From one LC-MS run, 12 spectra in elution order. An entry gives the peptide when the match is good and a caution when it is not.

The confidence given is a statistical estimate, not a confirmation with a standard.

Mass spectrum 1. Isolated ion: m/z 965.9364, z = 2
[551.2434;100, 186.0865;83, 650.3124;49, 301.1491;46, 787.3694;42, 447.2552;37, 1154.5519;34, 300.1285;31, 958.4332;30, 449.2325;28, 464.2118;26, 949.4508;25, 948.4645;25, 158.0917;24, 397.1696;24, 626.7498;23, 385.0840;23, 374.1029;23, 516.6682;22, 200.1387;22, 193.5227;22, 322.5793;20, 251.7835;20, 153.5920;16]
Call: NANLDNAM[+15.9949]IGNHVSYD[-18.0106]GK [0.40]
Explained peaks: a2 = 158.09 | b2 = 186.09 | b3 = 300.13 | y3 = 301.15 | y4 = 464.21 | y5 = 551.24 | y6 = 650.31 | y7 = 787.37 | y9 = 958.43 | y11-CH4SO = 1154.55

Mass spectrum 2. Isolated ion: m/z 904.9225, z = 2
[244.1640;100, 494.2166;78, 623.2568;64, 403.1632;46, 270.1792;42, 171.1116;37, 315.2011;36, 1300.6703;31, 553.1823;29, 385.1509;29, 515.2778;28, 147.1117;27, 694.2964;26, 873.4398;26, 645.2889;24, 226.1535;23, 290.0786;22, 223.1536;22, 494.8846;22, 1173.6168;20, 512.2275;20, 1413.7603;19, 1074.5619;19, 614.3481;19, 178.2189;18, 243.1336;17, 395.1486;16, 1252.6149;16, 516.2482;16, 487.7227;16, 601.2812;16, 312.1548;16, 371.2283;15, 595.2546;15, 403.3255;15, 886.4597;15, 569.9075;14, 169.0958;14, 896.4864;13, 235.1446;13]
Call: AVVAEEAAATEEVEAAPK with an aluminium ion in place of three protons (+23.958 Da); the site is not settled [0.90]
Protein's organism: Flavobacterium johnsoniae
Explained peaks: y1 = 147.11 | int. AP = 169.10 | b2 = 171.11 | y2-H2O = 226.15 | y2 = 244.16 | b3 = 270.18 | y3 = 315.20 | b5 = 494.22 | y5 = 515.28 | y6 = 614.35 | b6 = 623.26 | b7 = 694.30

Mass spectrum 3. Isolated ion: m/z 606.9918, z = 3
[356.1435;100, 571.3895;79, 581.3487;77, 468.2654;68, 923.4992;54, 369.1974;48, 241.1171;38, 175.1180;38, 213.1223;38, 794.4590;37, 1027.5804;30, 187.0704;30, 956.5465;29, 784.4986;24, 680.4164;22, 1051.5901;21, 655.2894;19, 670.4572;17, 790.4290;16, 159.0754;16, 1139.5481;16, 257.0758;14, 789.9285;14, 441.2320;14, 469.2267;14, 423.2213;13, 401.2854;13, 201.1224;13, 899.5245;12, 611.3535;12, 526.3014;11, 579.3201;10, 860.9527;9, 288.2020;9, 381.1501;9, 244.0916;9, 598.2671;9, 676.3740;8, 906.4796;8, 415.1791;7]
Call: [+26.0157]-VDDLEGLKENVIVGHR [0.90]
PTMs: an acetaldehyde adduct on the N-terminus
Precursor mass error: -5.5 ppm
Intensity explained: 72%
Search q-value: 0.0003
Protein's organism: Flavobacterium johnsoniae
Explained peaks: int. EG-CO = 159.08 | y1 = 175.12 | int. EG = 187.07 | a2 = 213.12 | b2 = 241.12 | int. EN = 244.09 | b3 = 356.14 | y3 = 369.20 | int. DLEG = 415.18 | a4 = 441.23 | y4 = 468.27 | b4 = 469.23 | y9^2+ = 526.30 | y5 = 581.35 | b5 = 598.27 | y11^2+ = 611.35 | b6 = 655.29 | y6 = 680.42 | y14^2+ = 789.93 | y14^2+ 13C = 790.43 | y7 = 794.46 | y8-NH3 = 906.48 | y8 = 923.50 | y9 = 1051.59 | b10 = 1139.55

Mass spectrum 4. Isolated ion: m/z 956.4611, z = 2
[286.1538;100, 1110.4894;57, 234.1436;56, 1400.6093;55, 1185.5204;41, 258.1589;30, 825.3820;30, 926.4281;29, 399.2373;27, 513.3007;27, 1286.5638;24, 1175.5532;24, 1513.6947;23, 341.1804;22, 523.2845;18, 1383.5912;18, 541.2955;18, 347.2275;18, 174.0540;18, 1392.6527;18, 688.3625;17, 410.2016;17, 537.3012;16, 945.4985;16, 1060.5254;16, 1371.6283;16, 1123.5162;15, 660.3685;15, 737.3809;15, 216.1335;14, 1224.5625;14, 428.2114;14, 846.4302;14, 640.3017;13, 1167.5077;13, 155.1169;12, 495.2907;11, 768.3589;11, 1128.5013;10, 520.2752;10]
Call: VWLINTGW[+15.9949]TGGAYGTGSR [0.90]
PTMs: oxidation on W8
Precursor mass error: -10.4 ppm
Intensity explained: 52%
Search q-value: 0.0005
Protein's organism: Flavobacterium johnsoniae
Explained peaks: a2 = 258.16 | b2 = 286.15 | b3 = 399.24 | y6 = 640.30 | y8 = 768.36 | y9 = 825.38 | y10 = 926.43 | y11-H2O = 1110.49 | y11 = 1128.50 | y12-H2O = 1167.51 | y12 = 1185.52 | y13 = 1286.56 | y14-NH3 = 1383.59 | y14 = 1400.61 | y15 = 1513.69

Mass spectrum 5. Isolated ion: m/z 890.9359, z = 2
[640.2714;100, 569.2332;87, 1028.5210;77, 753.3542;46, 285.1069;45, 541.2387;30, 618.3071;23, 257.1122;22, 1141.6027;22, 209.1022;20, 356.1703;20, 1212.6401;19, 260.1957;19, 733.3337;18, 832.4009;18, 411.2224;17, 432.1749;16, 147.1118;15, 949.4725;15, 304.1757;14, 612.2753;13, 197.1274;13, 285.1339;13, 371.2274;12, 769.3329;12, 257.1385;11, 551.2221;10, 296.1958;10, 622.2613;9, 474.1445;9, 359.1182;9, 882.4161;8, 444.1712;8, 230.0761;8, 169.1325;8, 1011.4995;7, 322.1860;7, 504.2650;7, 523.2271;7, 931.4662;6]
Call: [+26.0157]-EEFHALPVVDNDELK [0.90]
PTMs: an acetaldehyde adduct on the N-terminus
Precursor mass error: -6.0 ppm
Intensity explained: 96%
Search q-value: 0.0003
Protein's organism: Flavobacterium johnsoniae
Explained peaks: y1 = 147.11 | int. PV-CO = 169.13 | int. PV = 197.13 | int. HA = 209.10 | int. DN = 230.08 | a2 = 257.11 | int. FH-CO = 257.14 | y2 = 260.20 | b2 = 285.11 | int. FH = 285.13 | int. PVV = 296.20 | int. HAL = 322.19 | int. FHA = 356.17 | int. NDE = 359.12 | y3-H2O = 371.23 | int. PVVD = 411.22 | b3 = 432.17 | int. VDND = 444.17 | int. DNDE = 474.14 | y4 = 504.27 | a4 = 541.24 | b4-H2O = 551.22 | b4 = 569.23 | a5 = 612.28 | y5 = 618.31 | b5-H2O = 622.26 | b5 = 640.27 | y6 = 733.33 | b6 = 753.35 | y7 = 832.40 | p-NH3^2+ = 882.42 | y8 = 931.47 | b8 = 949.47 | y9-NH3 = 1011.50 | y9 = 1028.52 | y10 = 1141.60 | y11 = 1212.64

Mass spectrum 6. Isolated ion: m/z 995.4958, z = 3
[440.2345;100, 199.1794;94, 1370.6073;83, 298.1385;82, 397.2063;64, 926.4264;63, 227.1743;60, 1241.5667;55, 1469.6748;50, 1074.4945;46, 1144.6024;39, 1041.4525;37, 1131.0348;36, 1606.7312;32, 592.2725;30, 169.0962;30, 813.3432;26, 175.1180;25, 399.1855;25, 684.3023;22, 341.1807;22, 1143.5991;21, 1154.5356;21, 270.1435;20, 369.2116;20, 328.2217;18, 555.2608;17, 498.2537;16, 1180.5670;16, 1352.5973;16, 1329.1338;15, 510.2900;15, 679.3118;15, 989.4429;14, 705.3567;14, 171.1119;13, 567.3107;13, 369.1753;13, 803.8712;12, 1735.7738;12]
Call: LITPAEVIGINGAEHVESLDIEEN[+0.9840]GAHR [0.99]
PTMs: deamidation on N24
Precursor mass error: -7.7 ppm
Intensity explained: 86%
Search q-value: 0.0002
Protein's organism: Flavobacterium johnsoniae
Explained peaks: int. PA = 169.10 | int. IG = 171.11 | y1 = 175.12 | a2 = 199.18 | b2 = 227.17 | int. TPA = 270.14 | int. PAE = 298.14 | b3 = 328.22 | int. PAEV = 397.21 | int. TPAE = 399.19 | y4 = 440.23 | int. PAEVI = 510.29 | y5 = 555.26 | int. PAEVIG = 567.31 | y6 = 684.30 | y14^2+ = 803.87 | y7 = 813.34 | y8 = 926.43 | y18^2+ = 989.44 | y9 = 1041.45 | y20^2+ = 1074.49 | y21^2+ = 1131.03 | y10 = 1154.54 | y22^2+ = 1180.57 | y11 = 1241.57 | y25^2+ = 1329.13 | y12-H2O = 1352.60 | y12 = 1370.61 | y13 = 1469.67 | y14 = 1606.73 | y15 = 1735.77

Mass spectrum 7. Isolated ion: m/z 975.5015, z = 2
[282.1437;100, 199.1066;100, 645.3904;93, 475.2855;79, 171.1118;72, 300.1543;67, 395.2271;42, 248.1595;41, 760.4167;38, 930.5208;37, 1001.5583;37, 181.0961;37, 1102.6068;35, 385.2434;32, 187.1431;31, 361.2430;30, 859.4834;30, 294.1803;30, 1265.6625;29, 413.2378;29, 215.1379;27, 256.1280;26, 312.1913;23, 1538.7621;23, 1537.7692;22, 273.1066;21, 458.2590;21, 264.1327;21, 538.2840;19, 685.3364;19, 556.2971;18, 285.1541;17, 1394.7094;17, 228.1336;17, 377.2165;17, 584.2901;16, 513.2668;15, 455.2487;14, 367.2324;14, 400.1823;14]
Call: TPTIE[+14.0157]EYTAAVDGINLTK [0.90]
PTMs: methylation on E5
Precursor mass error: -5.6 ppm
Intensity explained: 93%
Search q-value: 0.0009
Protein's organism: Flavobacterium johnsoniae
Explained peaks: a2 = 171.11 | b2-H2O = 181.10 | int. TI-CO = 187.14 | b2 = 199.11 | int. TI = 215.14 | int. IN = 228.13 | y2 = 248.16 | int. E[+14.0157]E = 273.11 | b3-H2O = 282.14 | int. GIN = 285.15 | int. PTI-H2O = 294.18 | b3 = 300.15 | int. PTI = 312.19 | y3 = 361.24 | a4 = 385.24 | b4-H2O = 395.23 | int. DGIN = 400.18 | b4 = 413.24 | int. PTIE[+14.0157] = 455.25 | y4-NH3 = 458.26 | y4 = 475.29 | b5-H2O = 538.28 | b5 = 556.30 | int. PTIE[+14.0157]E = 584.29 | y6 = 645.39 | b6 = 685.34 | y7 = 760.42 | y8 = 859.48 | y9 = 930.52 | y10 = 1001.56 | y11 = 1102.61 | y12 = 1265.66 | y13 = 1394.71 | y14 = 1537.77 | y14 13C = 1538.76

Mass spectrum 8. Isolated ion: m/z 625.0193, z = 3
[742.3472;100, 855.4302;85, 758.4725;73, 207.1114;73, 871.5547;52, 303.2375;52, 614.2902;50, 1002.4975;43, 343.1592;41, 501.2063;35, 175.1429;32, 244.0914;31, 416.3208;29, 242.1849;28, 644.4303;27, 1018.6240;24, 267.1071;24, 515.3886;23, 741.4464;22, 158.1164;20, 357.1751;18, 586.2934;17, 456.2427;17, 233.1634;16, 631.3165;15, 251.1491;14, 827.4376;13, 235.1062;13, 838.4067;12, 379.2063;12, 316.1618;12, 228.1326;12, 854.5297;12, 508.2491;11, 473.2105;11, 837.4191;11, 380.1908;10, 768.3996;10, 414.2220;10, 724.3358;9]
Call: SFEHLQLFLNEVLKK[+28.0313] [0.90]
PTMs: dimethylation on K15
Precursor mass error: -7.9 ppm
Intensity explained: 94%
Protein's organism: Flavobacterium johnsoniae
Explained peaks: y1-NH3 = 158.12 | y1 = 175.14 | a2 = 207.11 | int. LN = 228.13 | b2 = 235.11 | int. LK = 242.18 | int. NE = 244.09 | int. HL = 251.15 | int. EH = 267.11 | y2 = 303.24 | int. NEV = 343.16 | int. LNE = 357.18 | int. HLQ = 379.21 | int. EHL = 380.19 | y3 = 416.32 | int. LNEV = 456.24 | a4 = 473.21 | b4 = 501.21 | int. EHLQ = 508.25 | y4 = 515.39 | a5 = 586.29 | b5 = 614.29 | y5 = 644.43 | b6-H2O = 724.34 | y6-NH3 = 741.45 | b6 = 742.35 | y6 = 758.47 | a7 = 827.44 | b7-H2O = 837.42 | b7-NH3 = 838.41 | y7-NH3 = 854.53 | b7 = 855.43 | y7 = 871.55 | b8 = 1002.50 | y8 = 1018.62

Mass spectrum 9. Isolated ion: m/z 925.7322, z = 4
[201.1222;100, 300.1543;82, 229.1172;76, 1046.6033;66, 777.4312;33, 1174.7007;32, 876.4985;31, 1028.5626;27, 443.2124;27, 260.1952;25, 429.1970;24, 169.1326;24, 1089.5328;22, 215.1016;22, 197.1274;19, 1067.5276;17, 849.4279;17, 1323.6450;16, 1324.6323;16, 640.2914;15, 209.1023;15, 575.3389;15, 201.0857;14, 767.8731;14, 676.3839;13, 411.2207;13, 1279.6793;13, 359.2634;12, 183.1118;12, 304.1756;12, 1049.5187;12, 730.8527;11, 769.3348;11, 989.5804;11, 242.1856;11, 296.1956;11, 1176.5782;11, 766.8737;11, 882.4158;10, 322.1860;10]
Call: DLAEIFSKE[+14.0157]EFHALPVVDNDELKGIVTTTDVIK [0.30]; DLAEIFSKEE[+14.0157]FHALPVVDNDELKGIVTTTDVIK [0.30]; DLAE[+14.0157]IFSKEEFHALPVVDNDELKGIVTTTDVIK [0.25]
Protein's organism: Flavobacterium johnsoniae
Explained peaks (first sequence): int. PV-CO = 169.13 | int. PV = 197.13 | int. AE = 201.09 | a2 = 201.12 | int. HA = 209.10 | int. VD = 215.10 | b2 = 229.12 | y2-H2O = 242.19 | y2 = 260.20 | int. PVV = 296.20 | b3 = 300.15 | int. HAL = 322.19 | y3 = 359.26 | int. PVVD = 411.22 | b4 = 429.20 | y5 = 575.34 | int. PVVDND = 640.29 | y6 = 676.38 | b12^2+ = 730.85 | y7 = 777.43 | y8 = 876.50 | y9 = 989.58 | y19^2+ = 1028.56 | y10 = 1046.60 | y11 = 1174.70 | b10 = 1176.58 | b11 = 1323.65

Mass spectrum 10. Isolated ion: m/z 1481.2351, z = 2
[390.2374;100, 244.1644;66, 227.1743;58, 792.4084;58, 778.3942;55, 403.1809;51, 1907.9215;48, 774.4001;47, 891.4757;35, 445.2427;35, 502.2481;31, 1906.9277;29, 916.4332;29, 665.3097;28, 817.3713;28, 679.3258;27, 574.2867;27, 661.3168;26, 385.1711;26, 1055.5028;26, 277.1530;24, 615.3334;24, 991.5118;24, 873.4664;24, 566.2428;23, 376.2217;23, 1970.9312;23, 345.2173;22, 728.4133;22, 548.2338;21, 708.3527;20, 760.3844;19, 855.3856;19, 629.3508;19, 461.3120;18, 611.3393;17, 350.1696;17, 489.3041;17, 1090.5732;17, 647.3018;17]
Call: ILYVSSEVVPYLAENEVSLM[+15.9949]SYDVPK isolated at M+1 [0.90]
PTMs: oxidation on M20
Intensity explained: 61%
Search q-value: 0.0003
Protein's organism: Flavobacterium johnsoniae
Explained peaks: b2 = 227.17 | y2 = 244.16 | int. YVS = 350.17 | int. LYV = 376.22 | b3 = 390.24 | int. VSSE = 403.18 | int. PYLA = 445.24 | a4 = 461.31 | b4 = 489.30 | int. PYLAE = 574.29 | y6 = 708.35 | b7-H2O = 774.40 | b7 = 792.41 | y7 = 855.39 | b8-H2O = 873.47 | b8 = 891.48 | y9 = 1055.50 | y10-CH4SO = 1090.57 | y17-CH4SO = 1906.93 | y17-CH4SO 13C = 1907.92 | y17 = 1970.93

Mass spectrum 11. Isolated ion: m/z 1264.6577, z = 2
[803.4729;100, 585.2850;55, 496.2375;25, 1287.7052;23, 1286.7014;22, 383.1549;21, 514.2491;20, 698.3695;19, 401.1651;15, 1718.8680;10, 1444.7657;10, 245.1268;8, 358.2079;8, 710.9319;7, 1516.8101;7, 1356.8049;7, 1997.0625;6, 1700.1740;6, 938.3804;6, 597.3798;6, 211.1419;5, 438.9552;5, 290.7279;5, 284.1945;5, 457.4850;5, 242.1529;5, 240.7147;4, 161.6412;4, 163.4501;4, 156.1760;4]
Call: [+42.0106]-AGETIALISDAGTPAISDPGFLLTR [0.40]
Explained peaks: b4-H2O = 383.15 | b4 = 401.17 | b5-H2O = 496.24 | b5 = 514.25 | b6 = 585.29 | b7 = 698.37 | y7 = 803.47 | y12 = 1286.70 | y12 13C = 1287.71 | y14 = 1444.77 | y20-H2O = 1997.06

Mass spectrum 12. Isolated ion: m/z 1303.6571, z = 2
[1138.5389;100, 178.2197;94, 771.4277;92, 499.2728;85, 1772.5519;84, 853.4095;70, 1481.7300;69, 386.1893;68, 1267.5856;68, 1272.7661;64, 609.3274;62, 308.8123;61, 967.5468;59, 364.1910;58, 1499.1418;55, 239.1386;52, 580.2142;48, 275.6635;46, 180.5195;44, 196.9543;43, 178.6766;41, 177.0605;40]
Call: [+42.0106]-LTELLQNLSATLEGEVGGAYTTQR [0.40]
Explained peaks: b2-H2O = 239.14 | b3 = 386.19 | b4 = 499.27 | y8 = 853.41 | b8 = 967.55 | y11 = 1138.54 | y12 = 1267.59

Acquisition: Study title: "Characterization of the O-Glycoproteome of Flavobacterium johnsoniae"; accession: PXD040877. Sample species: Flavobacterium johnsoniae UW101. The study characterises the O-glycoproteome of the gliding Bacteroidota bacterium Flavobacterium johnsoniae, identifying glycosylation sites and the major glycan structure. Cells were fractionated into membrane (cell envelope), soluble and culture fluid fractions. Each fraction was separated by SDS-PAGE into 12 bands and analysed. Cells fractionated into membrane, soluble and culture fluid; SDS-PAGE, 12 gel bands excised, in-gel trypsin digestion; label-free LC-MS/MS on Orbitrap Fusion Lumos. The sample: strain: UW101; material: soluble fraction; extract: SDS-PAGE gel bands, trypsin digest. The proteins underwent trypsin digestion. Data were collected on Orbitrap Fusion Lumos.